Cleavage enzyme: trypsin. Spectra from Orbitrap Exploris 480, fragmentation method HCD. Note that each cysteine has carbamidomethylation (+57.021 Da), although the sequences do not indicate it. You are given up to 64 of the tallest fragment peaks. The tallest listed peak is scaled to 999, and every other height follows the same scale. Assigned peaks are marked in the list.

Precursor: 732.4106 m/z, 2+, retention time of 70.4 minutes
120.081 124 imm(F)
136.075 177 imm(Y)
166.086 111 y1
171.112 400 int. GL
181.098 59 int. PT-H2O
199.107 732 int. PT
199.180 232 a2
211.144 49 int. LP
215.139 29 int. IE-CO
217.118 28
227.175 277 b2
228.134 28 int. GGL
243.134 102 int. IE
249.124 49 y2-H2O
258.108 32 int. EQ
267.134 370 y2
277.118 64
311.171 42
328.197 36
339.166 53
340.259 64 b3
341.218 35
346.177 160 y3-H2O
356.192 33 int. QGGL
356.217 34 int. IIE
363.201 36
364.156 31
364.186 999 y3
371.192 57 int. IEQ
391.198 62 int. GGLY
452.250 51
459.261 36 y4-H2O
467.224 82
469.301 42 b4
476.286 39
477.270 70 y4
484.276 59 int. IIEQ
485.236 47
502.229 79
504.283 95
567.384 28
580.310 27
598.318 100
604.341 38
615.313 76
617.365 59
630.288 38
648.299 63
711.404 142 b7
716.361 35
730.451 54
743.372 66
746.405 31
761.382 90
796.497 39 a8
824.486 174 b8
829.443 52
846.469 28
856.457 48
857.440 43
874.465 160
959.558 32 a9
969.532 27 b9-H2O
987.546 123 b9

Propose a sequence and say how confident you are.
#1 LIIEQGGLYLPTF (99%)